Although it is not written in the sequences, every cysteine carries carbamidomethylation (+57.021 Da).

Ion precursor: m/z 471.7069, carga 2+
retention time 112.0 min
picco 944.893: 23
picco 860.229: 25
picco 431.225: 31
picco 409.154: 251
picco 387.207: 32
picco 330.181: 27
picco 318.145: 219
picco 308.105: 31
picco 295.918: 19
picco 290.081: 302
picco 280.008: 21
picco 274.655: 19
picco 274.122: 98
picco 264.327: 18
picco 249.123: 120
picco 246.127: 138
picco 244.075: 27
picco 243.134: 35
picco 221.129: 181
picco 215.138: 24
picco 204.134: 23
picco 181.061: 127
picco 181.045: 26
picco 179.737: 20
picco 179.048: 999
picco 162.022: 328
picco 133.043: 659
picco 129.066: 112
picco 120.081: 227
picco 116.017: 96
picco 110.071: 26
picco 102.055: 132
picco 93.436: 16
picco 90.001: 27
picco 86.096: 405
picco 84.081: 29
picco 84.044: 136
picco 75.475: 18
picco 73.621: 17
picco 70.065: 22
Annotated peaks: 84.04 [imm. E-H2O] | 86.10 [imm. L/I] | 102.06 [imm. E] | 120.08 [imm. F] | 133.04 [imm. C(cam)] | 179.05 [y1+] | 215.14 [internal-LE-CO] | 221.13 [a2+] | 243.13 [internal-LE] | 246.13 [internal-CL-CO] | 249.12 [b2+] | 274.12 [internal-CL] | 290.08 [y2-H2O+] | 308.11 [internal-FC] | 387.21 [internal-CLL] | 409.15 [b3+]
Possible peptides:
- TFCLLEC (prob. 60%)
Precursor neutral mass: 941.399 Da

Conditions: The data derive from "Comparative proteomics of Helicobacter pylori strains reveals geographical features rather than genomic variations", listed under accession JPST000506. Experimental condition: organism: Helicobacter pylori. Digested with trypsin.